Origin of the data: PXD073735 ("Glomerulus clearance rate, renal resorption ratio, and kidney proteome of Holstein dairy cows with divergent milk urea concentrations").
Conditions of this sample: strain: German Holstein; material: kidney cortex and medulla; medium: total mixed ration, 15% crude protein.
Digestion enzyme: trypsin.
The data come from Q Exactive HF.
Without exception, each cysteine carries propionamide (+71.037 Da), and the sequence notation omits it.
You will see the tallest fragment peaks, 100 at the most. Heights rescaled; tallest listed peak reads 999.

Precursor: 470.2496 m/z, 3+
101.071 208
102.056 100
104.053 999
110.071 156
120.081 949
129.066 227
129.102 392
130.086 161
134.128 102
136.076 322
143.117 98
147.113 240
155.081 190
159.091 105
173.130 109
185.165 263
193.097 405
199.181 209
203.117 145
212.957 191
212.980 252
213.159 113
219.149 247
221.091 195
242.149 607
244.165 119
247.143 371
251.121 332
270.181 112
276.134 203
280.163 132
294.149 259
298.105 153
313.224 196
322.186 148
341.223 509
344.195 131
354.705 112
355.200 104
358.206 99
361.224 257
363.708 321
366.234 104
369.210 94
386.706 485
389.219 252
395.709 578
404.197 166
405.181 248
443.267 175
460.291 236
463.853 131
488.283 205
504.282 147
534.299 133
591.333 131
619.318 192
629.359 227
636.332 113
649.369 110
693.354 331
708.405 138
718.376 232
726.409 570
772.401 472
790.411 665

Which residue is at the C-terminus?
The residue is lysine (K).

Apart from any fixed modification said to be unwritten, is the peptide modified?
Yes (oxidation on M12).

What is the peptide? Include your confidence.
AGLVFMPGTIQM(ox)K (confidence 99%)

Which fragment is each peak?
147.113 is y1+; 294.149 is y2+; 636.332 is y5+; 693.354 is y6+; 790.411 is y7+; 395.709 is y7++; 129.066 is b2+; 242.149 is b3+; 341.223 is b4+; 488.283 is b5+; 619.318 is b6+; 129.102 is y1-H2O+; 130.086 is y1-NH3+; 358.206 is y3-CH4SO+; 404.197 is y3-H2O+; 405.181 is y3-NH3+; 629.359 is y6-CH4SO+; 726.409 is y7-CH4SO+; 772.401 is y7-H2O+; 363.708 is y7-CH4SO++; 386.706 is y7-H2O++; 101.071 is a2+; 313.224 is a4+; 460.291 is a5+; 591.333 is a6+; 155.081 is internal-PG; 185.165 is internal-LV-CO; 213.159 is internal-LV; 219.149 is internal-VF-CO; 247.143 is internal-VF; 270.181 is internal-GLV; 369.210 is internal-PGTI; 104.053 is Imm-M; 120.081 is Imm-F

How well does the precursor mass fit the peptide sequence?
Calculated m/z: 470.2491; error: +1.1 ppm.

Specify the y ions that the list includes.
y1, y2, y5, y6 and y7.

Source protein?
medium-chain acyl-CoA ligase (ACSM2B, A0AAA9T6J3), residues 129 to 141; it is shared, with other genes numbering 1.